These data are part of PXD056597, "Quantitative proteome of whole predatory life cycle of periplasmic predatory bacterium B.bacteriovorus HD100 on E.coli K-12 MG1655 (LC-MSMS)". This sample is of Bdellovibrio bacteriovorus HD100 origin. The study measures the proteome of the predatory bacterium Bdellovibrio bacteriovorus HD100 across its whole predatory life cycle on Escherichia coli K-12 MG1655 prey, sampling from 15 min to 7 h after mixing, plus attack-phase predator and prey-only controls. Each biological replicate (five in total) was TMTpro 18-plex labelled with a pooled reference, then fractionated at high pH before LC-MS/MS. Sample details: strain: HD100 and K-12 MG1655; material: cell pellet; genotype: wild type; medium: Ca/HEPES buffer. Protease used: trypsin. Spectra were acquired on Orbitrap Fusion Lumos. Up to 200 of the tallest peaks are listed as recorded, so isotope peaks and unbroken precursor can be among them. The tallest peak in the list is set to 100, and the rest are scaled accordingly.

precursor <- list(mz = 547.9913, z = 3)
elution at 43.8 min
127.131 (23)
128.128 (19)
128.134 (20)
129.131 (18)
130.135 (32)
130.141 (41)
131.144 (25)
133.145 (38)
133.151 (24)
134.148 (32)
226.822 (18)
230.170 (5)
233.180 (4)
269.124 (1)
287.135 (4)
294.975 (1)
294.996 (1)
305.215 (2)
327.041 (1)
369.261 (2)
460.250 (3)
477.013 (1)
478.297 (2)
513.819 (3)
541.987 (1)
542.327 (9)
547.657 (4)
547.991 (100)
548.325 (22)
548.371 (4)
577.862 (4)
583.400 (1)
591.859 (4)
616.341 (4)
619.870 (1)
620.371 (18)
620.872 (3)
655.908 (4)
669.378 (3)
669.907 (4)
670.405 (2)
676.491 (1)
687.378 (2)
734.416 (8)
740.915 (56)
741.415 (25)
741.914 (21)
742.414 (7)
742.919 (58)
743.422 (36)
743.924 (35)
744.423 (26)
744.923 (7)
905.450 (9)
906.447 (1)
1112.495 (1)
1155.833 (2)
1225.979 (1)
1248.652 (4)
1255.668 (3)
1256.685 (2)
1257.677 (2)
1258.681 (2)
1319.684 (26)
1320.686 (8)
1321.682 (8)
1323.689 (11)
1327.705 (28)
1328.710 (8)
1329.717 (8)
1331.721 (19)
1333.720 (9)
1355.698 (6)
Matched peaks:
127.131	tag reporter
128.128	tag reporter
128.134	tag reporter
129.131	tag reporter
130.135	tag reporter
130.141	tag reporter
131.144	tag reporter
133.145	tag reporter
133.151	tag reporter
134.148	tag reporter
287.135	y2-NH3
305.215	intact tag
369.261	b1²⁺
460.250	y4
478.297	b3²⁺
513.819	b4²⁺
541.987	precursor-H2O³⁺
542.327	b5²⁺
547.991	precursor³⁺
548.325	precursor³⁺ iso1
591.859	b6²⁺
616.341	y6
620.371	b7²⁺
620.872	b7²⁺ iso1
669.907	b8²⁺
670.405	b8²⁺ iso1
687.378	y7
905.450	y9
906.447	y9 iso1
First choice: (+304.21)-K(+304.21)MSAGVGVER
Match confidence: confident, 99%
Calculated monoisotopic mass: 1640.9529 Da
Precursor error: -0.5 ppm
Share of listed intensity explained: 49%
Cleavages seen: 7 of 9
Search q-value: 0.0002
Protein's organism: Bdellovibrio bacteriovorus
Neutral mass: 1640.952 Da
Order taken from the database: M2-S3, E9-R10